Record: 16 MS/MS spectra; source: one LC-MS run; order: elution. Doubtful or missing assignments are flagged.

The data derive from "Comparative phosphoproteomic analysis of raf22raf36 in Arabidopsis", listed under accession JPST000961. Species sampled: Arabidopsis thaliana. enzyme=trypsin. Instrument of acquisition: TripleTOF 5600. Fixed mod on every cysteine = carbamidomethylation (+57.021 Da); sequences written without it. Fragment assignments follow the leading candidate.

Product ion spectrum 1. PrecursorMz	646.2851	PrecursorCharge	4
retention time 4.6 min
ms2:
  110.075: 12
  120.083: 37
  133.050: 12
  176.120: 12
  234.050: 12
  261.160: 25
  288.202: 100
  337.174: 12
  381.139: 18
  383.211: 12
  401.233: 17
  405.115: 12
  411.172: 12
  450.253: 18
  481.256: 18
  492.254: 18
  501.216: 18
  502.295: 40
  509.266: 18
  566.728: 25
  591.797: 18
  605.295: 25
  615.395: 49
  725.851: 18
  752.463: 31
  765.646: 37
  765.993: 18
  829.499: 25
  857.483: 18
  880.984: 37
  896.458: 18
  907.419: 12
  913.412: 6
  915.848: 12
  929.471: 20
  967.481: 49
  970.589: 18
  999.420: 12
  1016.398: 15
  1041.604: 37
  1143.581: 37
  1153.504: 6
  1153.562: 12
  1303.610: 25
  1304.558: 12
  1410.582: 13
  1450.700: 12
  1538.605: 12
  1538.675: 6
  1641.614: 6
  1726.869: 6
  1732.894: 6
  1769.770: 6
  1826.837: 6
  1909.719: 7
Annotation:
y(2): 288.202
y(4): 502.295
y(7)++: 450.253
y(9): 1143.581
y(10): 1303.610
y(11): 1450.700
y(11)++: 725.851
y(14)++: 913.412
b(9)++: 566.728
b(14)++: 915.848
b(18)+++: 765.646
imm F: 120.083
Shortlist:
  KNEHM(+15.99)TEDMFCDEFHLVDLR, favoured, 65%
  KNEHMTEDM(+15.99)FCDEFHLVDLR, outside chance, 20%
Source protein: GDP-mannose 3,5-epimerase (At5g28840, Q93VR3)
Position in protein: 61-80
Species: Arabidopsis thaliana
Observed mass: 2581.111 Da

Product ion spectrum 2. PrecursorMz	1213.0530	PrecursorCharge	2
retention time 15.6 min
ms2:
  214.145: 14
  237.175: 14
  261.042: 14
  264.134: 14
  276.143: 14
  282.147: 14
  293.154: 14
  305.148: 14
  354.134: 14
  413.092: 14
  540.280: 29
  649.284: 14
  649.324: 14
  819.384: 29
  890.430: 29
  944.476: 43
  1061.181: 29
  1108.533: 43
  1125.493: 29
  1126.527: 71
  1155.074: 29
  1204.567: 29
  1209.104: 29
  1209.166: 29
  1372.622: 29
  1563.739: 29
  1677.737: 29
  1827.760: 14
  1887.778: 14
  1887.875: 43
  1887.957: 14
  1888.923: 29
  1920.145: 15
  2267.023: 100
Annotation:
y(5): 649.284
y(7): 819.384
y(8): 890.430
y(10): 1108.533
y(15): 1563.739
y(18): 1887.957
y(18)++: 944.476
b(17): 1677.737
p-NH3++: 1204.567
Shortlist:
  S(+79.97)APTTPINQNAAAAFAAVSEEER, uncertain, 60%
  SAPTT(+79.97)PINQNAAAAFAAVSEEER, outside chance, 25%
  SAPT(+79.97)TPINQNAAAAFAAVSEEER, outside chance, 5%
Observed mass: 2424.091 Da

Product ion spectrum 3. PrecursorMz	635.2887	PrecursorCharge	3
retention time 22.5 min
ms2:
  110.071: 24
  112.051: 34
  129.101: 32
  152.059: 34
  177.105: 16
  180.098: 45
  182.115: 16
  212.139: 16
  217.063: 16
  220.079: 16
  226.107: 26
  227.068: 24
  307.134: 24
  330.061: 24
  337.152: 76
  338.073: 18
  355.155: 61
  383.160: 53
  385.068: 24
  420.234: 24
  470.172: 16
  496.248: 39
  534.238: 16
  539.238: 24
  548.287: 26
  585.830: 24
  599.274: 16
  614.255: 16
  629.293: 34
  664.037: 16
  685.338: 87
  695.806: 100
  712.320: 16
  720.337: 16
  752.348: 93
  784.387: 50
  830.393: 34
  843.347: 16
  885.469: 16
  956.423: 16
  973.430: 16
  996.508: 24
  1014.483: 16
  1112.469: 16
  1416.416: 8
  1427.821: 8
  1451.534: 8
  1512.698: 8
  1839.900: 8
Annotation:
y(3): 420.234
y(4): 548.287
y(5): 685.338
y(7): 885.469
y(11)++: 695.806
y(12)++: 752.348
y(14)++: 830.393
y(1)-H2O: 129.101
y(8)-H2O: 996.508
b(2)-H2O: 227.068
b(4)-H2O: 383.160
b(5)-H2O: 496.248
p-H2O+++: 629.293
int HQLC: 539.238
imm H: 110.071
Shortlist:
  EDGVIM(+15.99)NDETVHQLCK, probable, 90%
Calculated mass: 1902.8452 Da
Observed mass: 1902.844 Da

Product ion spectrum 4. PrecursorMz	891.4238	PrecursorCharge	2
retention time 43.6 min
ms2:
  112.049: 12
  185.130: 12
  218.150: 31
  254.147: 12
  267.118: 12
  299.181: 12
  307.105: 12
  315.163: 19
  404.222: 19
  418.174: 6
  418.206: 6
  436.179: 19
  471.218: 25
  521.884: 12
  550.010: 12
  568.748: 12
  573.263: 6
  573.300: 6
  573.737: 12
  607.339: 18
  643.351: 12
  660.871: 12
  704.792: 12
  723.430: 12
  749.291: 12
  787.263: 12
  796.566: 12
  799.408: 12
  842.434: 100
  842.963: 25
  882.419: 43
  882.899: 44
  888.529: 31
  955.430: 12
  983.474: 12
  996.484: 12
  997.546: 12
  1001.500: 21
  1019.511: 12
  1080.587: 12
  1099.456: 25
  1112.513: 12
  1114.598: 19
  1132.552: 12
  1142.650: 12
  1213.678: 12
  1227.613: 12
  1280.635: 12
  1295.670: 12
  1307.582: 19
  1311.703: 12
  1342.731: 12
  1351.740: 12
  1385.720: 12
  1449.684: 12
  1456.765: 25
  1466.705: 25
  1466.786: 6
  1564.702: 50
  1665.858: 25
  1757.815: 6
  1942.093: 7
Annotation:
y(2): 218.150
y(4): 404.222
y(10): 1099.456
b(5): 471.218
b(10): 997.546
b(12): 1307.582
b(14): 1449.684
b(15): 1564.702
y(3)-H2O: 315.163
y(10)-H3PO4: 1001.500
y(11)-H3PO4: 1114.598
y(12)-H3PO4++: 607.339
y(14)-H3PO4: 1385.720
y(15)-H3PO4: 1456.765
b(11)-H3PO4: 1080.587
b(13)-H3PO4: 1280.635
b(15)-H3PO4: 1466.705
p-H3PO4++: 842.434
p-H2O++: 882.419
p-NH3++: 882.899
int LA: 185.130
Shortlist:
  NLAGDVIGTRT(+79.97)EAADAK, favoured, 65%
  NLAGDVIGT(+79.97)RTEAADAK, outside chance, 35%
Observed mass: 1780.833 Da

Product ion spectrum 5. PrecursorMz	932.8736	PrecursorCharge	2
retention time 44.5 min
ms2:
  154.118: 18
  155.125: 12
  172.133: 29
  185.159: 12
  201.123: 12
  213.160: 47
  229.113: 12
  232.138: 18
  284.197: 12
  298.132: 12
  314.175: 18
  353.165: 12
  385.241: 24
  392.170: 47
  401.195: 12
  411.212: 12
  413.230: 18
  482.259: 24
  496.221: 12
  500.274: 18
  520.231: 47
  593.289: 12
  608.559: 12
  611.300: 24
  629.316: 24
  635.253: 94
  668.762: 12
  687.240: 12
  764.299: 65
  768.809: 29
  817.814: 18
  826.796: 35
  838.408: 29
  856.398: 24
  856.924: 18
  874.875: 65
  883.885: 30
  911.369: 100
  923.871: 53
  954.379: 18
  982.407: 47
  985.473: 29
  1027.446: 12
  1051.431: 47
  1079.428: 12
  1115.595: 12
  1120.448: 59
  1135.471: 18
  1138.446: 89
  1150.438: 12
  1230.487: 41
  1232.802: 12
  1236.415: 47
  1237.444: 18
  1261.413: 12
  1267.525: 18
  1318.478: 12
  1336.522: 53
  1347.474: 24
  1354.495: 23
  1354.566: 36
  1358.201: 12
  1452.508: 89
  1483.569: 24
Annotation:
y(2): 232.138
y(3): 392.170
y(4): 520.231
y(5): 635.253
y(6): 764.299
y(7): 911.369
y(8): 982.407
y(10): 1236.415
y(12): 1452.508
y(14)++: 826.796
b(2): 213.160
b(3): 284.197
b(5): 500.274
b(6): 629.316
b(9): 954.379
b(11): 1230.487
y(9)-H3PO4: 1051.431
y(10)-H3PO4: 1138.446
y(11)-H2O: 1347.474
y(13)-H3PO4: 1483.569
b(5)-H2O: 482.259
b(6)-H2O: 611.300
b(9)-H3PO4: 856.398
p-H3PO4++: 883.885
p-H2O++: 923.871
Shortlist:
  VLAESESS(+79.97)AFEDQCGR, probable, 95%
Calculated mass: 1863.7346 Da
Observed mass: 1863.733 Da

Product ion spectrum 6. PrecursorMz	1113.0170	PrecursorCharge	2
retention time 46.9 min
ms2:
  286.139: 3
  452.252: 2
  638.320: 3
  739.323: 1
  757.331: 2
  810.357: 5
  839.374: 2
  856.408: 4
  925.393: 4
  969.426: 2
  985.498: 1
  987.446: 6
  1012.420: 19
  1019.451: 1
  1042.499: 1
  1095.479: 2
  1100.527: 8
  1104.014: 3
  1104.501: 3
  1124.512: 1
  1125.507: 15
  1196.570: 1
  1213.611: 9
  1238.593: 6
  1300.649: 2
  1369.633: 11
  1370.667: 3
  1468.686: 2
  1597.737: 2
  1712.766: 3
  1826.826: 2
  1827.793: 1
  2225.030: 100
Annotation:
y(4): 452.252
y(6): 638.320
y(11): 1124.512
b(3): 286.139
b(7): 757.331
b(8): 856.408
b(9): 987.446
b(10): 1100.527
b(11): 1213.611
b(12): 1300.649
b(7)-H2O: 739.323
b(8)-NH3: 839.374
b(9)-H2O: 969.426
b(11)-NH3: 1196.570
p-NH3++: 1104.014
y(11) isotope: 1125.507
Shortlist:
  DLGINDEVMLLSDGNGEFTGK picked at isotope +1, probable, 90%
Calculated mass: 2223.0365 Da
Observed mass: 2224.019 Da (M+1 peak)

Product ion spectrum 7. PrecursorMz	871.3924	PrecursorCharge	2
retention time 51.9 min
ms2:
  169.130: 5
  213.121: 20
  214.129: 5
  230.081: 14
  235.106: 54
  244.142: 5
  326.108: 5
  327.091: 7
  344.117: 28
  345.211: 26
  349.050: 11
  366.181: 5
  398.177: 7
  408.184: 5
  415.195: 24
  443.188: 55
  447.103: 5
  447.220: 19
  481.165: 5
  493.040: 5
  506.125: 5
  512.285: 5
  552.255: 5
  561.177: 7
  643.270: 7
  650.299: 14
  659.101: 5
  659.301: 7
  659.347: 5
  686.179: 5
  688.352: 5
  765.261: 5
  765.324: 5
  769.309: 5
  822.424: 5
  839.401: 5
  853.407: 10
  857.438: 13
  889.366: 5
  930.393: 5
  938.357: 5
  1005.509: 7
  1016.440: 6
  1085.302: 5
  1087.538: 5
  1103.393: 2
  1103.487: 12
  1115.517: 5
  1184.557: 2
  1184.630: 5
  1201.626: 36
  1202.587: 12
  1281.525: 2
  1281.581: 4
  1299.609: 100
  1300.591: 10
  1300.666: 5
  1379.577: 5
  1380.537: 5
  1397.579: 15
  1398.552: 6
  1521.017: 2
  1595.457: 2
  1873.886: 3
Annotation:
y(3): 345.211
y(9): 1016.440
y(10): 1103.487
y(12): 1299.609
y(12)++: 650.299
b(2): 230.081
b(3): 344.117
b(4): 443.188
b(13): 1397.579
y(10)-H3PO4: 1005.509
y(11)-H2O: 1184.557
y(12)-H3PO4: 1201.626
y(12)-H2O: 1281.581
y(13)-H3PO4: 1300.666
b(3)-H2O: 326.108
b(3)-NH3: 327.091
b(13)-H2O: 1379.577
b(13)-NH3: 1380.537
a(4): 415.195
Shortlist:
  DNNVPVSYS(+79.97)GNGIPTK, favoured, 75%
  DNNVPVSY(+79.97)SGNGIPTK, outside chance, 5%
  anything else, outside chance, 20%
Observed mass: 1740.770 Da

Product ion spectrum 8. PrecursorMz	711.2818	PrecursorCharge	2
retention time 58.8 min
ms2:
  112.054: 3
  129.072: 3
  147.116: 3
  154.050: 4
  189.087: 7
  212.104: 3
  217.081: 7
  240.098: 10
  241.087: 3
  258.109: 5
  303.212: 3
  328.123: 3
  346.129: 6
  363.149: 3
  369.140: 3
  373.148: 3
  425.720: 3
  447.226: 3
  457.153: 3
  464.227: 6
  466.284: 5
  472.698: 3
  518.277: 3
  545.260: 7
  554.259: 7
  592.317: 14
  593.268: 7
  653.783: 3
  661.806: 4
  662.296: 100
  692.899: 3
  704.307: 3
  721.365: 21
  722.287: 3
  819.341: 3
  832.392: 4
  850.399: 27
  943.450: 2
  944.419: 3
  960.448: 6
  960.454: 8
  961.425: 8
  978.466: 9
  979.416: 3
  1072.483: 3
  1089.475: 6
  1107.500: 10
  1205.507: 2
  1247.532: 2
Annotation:
y(1): 147.116
y(2): 303.212
y(3): 466.284
y(6): 819.341
y(9): 1205.507
b(2): 217.081
b(3): 346.129
y(5)-H3PO4: 592.317
y(6)-H3PO4: 721.365
y(7)-H3PO4: 850.399
y(8)-H3PO4: 978.466
y(9)-H3PO4: 1107.500
y(9)-H3PO4++: 554.259
b(4)-NH3: 457.153
a(2): 189.087
p-H3PO4++: 662.296
int EQ-H2O: 240.098
int EQ: 258.109
Shortlist:
  SEEQEEGS(+79.97)YRK, secure, 99%
Calculated mass: 1420.5508 Da
Source protein: Uncharacterized protein At5g39570 (At5g39570, Q9FKA5)
Species: Arabidopsis thaliana
Observed mass: 1420.549 Da

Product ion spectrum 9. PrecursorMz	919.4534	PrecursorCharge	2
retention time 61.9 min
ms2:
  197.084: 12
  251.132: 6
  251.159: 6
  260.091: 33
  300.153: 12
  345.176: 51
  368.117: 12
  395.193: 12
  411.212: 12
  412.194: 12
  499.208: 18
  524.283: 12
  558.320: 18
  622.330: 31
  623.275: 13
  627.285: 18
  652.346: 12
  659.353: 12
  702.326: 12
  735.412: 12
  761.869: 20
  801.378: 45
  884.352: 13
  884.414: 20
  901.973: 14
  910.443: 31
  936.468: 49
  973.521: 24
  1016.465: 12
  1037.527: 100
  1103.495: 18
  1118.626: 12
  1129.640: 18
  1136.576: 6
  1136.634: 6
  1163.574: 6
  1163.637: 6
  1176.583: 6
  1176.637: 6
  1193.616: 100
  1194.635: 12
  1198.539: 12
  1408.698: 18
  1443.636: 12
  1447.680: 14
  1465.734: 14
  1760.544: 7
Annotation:
y(3): 395.193
y(5): 622.330
y(6): 735.412
y(8): 936.468
y(9): 1037.527
y(10): 1136.576
y(11): 1193.616
y(13): 1408.698
y(14): 1465.734
b(3): 260.091
b(9): 801.378
b(11): 1016.465
b(12): 1103.495
y(5)-CH4SO: 558.320
y(11)-NH3: 1176.583
y(12)-H2O++: 652.346
b(6)-H2O: 499.208
b(7)-H2O: 627.285
b(10)-H2O: 884.414
p-H2O++: 910.443
Shortlist:
  DSGIGSQGVTNSINLM(+15.99)TK, secure, 99%
Calculated mass: 1836.8887 Da
Observed mass: 1836.892 Da

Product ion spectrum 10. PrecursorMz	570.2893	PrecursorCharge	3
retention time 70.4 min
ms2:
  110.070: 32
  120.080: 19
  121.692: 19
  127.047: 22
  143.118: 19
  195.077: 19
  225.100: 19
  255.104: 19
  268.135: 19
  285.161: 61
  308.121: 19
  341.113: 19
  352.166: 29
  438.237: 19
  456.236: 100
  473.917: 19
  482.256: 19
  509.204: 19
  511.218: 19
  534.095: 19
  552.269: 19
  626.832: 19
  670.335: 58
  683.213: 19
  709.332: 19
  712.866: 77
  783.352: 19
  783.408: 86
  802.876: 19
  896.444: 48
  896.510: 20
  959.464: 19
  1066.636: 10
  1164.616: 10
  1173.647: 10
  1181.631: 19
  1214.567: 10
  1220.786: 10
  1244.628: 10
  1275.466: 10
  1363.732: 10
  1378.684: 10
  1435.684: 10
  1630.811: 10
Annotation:
y(4): 456.236
y(6): 670.335
y(7): 783.408
y(8): 896.510
y(11): 1181.631
y(12)++: 626.832
y(14)++: 712.866
b(3): 285.161
y(11)-NH3: 1164.616
b(3)-NH3: 268.135
b(6)-NH3: 511.218
int VDH: 352.166
imm H: 110.070
Shortlist:
  NGIGDADGIIIVDHGSR, probable, 90%
Calculated mass: 1707.8540 Da
Observed mass: 1707.846 Da

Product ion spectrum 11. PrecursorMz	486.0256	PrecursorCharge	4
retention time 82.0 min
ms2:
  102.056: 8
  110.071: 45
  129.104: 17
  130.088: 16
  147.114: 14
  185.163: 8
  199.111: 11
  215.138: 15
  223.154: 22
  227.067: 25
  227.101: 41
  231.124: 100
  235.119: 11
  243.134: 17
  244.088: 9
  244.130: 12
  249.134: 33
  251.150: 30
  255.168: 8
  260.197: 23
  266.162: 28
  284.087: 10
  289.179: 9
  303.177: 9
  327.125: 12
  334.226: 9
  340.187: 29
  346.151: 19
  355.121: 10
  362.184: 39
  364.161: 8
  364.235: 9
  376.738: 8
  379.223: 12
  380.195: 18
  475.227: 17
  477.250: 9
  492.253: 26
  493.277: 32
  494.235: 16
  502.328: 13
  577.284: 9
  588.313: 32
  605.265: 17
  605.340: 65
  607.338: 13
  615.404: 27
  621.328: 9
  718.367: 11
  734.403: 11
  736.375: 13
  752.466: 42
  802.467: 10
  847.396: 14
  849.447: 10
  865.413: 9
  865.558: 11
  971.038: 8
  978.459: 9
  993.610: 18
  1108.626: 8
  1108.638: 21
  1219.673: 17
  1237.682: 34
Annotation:
y(1): 147.114
y(2): 260.197
y(4): 502.328
y(5): 615.404
y(6): 752.466
y(6)++: 376.738
y(7): 865.558
y(9): 993.610
y(10): 1108.638
y(11): 1237.682
b(2): 266.162
b(4): 492.253
b(5): 605.340
b(5)++: 303.177
y(1)-H2O: 129.104
y(1)-NH3: 130.088
y(11)-H2O: 1219.673
b(2)-NH3: 249.134
b(4)-NH3: 475.227
b(5)-NH3: 588.313
int EL-CO: 215.138
int IH-CO: 223.154
int PE: 227.101
int HP: 235.119
int EL: 243.134
int IH: 251.150
int PEL: 340.187
int HPE-H2O: 346.151
int HIE-H2O: 362.184
int HPE: 364.161
int IHI: 364.235
int HIE: 380.195
int IHIE: 493.277
imm E: 102.056
imm H: 110.071
Shortlist:
  KHPELVEDGAIHIEIIK, secure, 99%
Calculated mass: 1940.0731 Da
Observed mass: 1940.073 Da

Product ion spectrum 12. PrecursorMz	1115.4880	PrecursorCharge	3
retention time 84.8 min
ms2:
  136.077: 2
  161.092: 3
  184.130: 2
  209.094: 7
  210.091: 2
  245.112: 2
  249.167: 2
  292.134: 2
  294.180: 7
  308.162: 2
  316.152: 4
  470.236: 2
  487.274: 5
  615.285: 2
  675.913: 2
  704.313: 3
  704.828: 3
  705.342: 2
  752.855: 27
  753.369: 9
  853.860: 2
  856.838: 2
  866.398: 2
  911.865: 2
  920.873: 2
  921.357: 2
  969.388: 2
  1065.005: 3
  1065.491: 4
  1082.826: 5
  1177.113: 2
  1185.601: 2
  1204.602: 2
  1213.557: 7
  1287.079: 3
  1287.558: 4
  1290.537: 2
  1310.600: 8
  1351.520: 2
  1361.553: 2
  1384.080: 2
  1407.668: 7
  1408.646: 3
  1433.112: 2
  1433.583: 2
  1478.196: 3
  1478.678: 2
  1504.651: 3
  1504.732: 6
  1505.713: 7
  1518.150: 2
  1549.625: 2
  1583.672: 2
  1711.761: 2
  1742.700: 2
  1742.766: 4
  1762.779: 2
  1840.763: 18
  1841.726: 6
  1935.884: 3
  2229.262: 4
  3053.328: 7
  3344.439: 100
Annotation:
y(7): 866.398
y(10): 1213.557
y(11): 1310.600
y(12): 1407.668
y(13): 1504.732
y(13)++: 752.855
y(15): 1762.779
y(18)++: 1065.005
y(22)++: 1287.079
y(24)++: 1433.112
y(26): 3053.328
b(2): 292.134
b(15): 1840.763
b(15)++: 920.873
b(16)++: 969.388
y(4)-NH3: 470.236
y(26)-H3PO4++: 1478.196
y(26)-H2O++: 1518.150
b(15)-H3PO4: 1742.766
b(15)-H2O++: 911.865
p-H3PO4+++: 1082.826
p: 3344.439
imm Y: 136.077
Shortlist:
  YQSTYEGYGS(+79.97)PIREEPPPPYSYSEPQSR, favoured, 80%
  YQSTYEGY(+79.97)GSPIREEPPPPYSYSEPQSR, outside chance, 5%
  anything else, outside chance, 15%
Observed mass: 3343.442 Da

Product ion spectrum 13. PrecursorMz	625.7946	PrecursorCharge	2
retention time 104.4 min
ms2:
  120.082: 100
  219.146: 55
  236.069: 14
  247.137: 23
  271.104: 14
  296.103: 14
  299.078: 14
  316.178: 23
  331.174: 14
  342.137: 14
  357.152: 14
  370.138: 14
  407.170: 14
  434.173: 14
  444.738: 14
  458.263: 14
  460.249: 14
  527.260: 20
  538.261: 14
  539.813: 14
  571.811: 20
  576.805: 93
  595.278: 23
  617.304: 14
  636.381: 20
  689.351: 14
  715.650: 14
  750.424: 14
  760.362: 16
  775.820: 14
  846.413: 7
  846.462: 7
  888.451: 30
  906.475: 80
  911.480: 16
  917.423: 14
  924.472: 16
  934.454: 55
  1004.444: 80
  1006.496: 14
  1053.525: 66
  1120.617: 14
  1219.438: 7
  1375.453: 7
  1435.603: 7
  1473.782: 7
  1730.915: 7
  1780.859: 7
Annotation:
y(6): 636.381
y(7): 750.424
y(8): 917.423
y(9): 1004.444
y(9)-H3PO4: 906.475
y(10)-H3PO4: 1053.525
b(10)-H3PO4: 1006.496
a(2): 219.146
p-H3PO4++: 576.805
imm F: 120.082
Shortlist:
  VFSS(+79.97)NATLGFK, favoured, 70%
  VFS(+79.97)SNATLGFK, outside chance, 20%
Observed mass: 1249.575 Da

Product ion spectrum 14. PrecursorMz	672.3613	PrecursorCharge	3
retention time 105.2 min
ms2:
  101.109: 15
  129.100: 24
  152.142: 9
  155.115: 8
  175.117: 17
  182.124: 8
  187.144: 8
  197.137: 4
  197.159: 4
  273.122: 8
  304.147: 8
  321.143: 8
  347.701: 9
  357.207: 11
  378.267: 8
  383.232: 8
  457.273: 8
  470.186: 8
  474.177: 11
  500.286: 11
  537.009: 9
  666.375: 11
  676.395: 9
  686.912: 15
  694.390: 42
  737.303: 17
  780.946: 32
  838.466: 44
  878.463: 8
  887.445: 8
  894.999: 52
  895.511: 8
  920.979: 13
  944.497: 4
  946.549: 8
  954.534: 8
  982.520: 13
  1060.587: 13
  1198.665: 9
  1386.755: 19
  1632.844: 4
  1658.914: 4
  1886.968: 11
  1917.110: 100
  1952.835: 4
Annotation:
y(1): 175.117
y(4): 500.286
y(6): 694.390
y(6)++: 347.701
y(15)++: 887.445
y(16): 1886.968
b(3): 357.207
b(16)++: 920.979
y(2)-NH3: 273.122
y(8)-NH3: 946.549
y(9)-NH3: 1060.587
y(12)-H3PO4++: 686.912
y(14)-H3PO4++: 780.946
y(15)-H3PO4++: 838.466
y(16)-H3PO4++: 894.999
b(9)-H3PO4: 954.534
a(1): 101.109
Shortlist:
  KLDTSLS(+79.97)INLRPPPIDR, favoured, 75%
  KLDTS(+79.97)LSINLRPPPIDR, outside chance, 15%
  KLDT(+79.97)SLSINLRPPPIDR, outside chance, 10%
Observed mass: 2014.062 Da

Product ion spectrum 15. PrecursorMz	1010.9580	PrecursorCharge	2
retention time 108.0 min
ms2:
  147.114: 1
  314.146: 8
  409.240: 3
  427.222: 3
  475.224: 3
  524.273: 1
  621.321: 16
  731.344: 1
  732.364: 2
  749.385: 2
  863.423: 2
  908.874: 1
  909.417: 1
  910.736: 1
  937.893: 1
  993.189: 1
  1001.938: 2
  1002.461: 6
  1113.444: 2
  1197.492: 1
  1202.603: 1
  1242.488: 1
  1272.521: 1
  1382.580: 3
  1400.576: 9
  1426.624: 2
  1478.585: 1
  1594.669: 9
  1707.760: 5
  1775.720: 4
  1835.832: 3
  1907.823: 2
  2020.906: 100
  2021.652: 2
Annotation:
y(1): 147.114
y(3): 409.240
y(11): 1382.580
y(13): 1594.669
y(14): 1707.760
b(4): 427.222
b(5): 524.273
b(15): 1775.720
p-H2O++: 1001.938
Shortlist:
  ESPIPDASELFT(+79.97)NMYVK, uncertain, 50%
  ESPIPDAS(+79.97)ELFTNMYVK, outside chance, 30%
  ESPIPDASELFTNMY(+79.97)VK, outside chance, 5%
Observed mass: 2019.901 Da

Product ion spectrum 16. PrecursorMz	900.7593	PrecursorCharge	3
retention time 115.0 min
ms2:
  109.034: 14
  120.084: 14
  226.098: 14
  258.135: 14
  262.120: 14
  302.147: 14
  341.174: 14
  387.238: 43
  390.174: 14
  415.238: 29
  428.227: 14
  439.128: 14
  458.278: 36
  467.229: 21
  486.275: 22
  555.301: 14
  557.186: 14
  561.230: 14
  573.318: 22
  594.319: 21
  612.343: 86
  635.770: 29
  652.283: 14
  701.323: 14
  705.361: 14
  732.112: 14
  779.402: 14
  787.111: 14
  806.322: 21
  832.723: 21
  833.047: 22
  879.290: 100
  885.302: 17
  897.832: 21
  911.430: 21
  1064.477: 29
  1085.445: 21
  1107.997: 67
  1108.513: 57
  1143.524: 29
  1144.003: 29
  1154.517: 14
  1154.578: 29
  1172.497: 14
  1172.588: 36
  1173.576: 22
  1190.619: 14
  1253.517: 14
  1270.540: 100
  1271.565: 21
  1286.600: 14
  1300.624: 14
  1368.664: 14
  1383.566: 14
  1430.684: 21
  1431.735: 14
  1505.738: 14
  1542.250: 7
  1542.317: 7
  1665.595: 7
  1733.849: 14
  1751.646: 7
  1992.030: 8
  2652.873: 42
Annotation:
y(5): 612.343
y(11): 1270.540
y(11)++: 635.770
y(19)++: 1064.477
y(20)++: 1107.997
y(21)++: 1143.524
y(23)+++: 832.723
b(3): 302.147
b(4): 415.238
b(5): 486.275
y(11)-NH3: 1253.517
b(6)-H2O: 555.301
b(13)-NH3: 1300.624
a(4): 387.238
Shortlist:
  FGPLASGLENETTLPSY(+79.97)GSSPPRDK, probable, 85%
  FGPLASGLENETTLPSYGSS(+79.97)PPRDK, outside chance, 5%
Calculated mass: 2699.2480 Da
Observed mass: 2699.256 Da